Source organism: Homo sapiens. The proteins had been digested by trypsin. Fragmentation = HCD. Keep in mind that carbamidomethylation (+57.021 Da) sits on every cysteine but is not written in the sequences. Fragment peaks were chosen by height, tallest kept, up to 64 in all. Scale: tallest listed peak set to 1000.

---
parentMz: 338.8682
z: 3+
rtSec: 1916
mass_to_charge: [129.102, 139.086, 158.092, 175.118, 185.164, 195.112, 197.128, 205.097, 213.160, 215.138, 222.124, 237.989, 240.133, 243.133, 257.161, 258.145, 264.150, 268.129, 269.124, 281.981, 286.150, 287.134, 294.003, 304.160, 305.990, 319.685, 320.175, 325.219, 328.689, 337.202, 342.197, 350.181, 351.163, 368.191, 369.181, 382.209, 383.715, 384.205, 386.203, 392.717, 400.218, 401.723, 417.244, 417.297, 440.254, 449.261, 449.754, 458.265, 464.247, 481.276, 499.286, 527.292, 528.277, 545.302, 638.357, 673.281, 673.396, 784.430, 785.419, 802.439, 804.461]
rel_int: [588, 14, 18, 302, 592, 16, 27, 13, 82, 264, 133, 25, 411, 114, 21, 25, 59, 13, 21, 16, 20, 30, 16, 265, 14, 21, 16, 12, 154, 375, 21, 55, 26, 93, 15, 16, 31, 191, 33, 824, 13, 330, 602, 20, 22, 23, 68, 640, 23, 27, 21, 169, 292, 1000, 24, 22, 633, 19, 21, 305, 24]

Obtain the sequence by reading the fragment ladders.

Given a precursor m/z of 338.8682 and a charge of 3+, the neutral mass equals 1013.583 Da.

y series, read from the C-terminus, starting from water plus a proton (19.018):
y1 175.118: +156.100 = R
y2 304.160: +129.042 = E
y3 417.244: +113.084 = L/I
y4 545.302: +128.058 = Q
y5 673.396: +128.094 = K
y6 802.439: +129.043 = E
What remains between the final y ion and the whole peptide (MH+)? 212.15 = possibly L/I + V

Here is the b series, read from the N-terminus and starting from a proton (1.007):
b2 213.160: +212.153 = possibly L/I + V
b3 342.197: +129.037 = E

Together the steps give [212.153]EKQLER, with each open stretch written as its mass. L stands for leucine or isoleucine, which have the same mass.

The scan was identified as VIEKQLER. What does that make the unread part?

212.153 = VI (calculated 212.152)
The whole peptide comes to 1013.587 Da, against 1013.583 measured.

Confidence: very high, 99%
Ion assignments:
- y1-NH3, 158.092
- y1, 175.118
- a2, 185.164
- b2, 213.160
- internal IE-CO, 215.138
- internal EK-H2O, 240.133
- internal IE, 243.133
- internal KQ, 257.161
- internal EK, 258.145
- y4-H2O^2, 264.150
- y2-H2O, 286.150
- y2-NH3, 287.134
- y2, 304.160
- y5-NH3^2, 328.689
- y5^2, 337.202
- b3, 342.197
- internal EKQ-H2O, 368.191
- internal EKQ, 386.203
- y6-H2O^2, 392.717
- y3-NH3, 400.218
- y6^2, 401.723
- y3, 417.244
- y7-H2O^2, 449.261
- y7-NH3^2, 449.754
- y7^2, 458.265
- internal IEKQ, 499.286
- y4-H2O, 527.292
- y4-NH3, 528.277
- y4, 545.302
- y5, 673.396
- y6-H2O, 784.430
- y6-NH3, 785.419
- y6, 802.439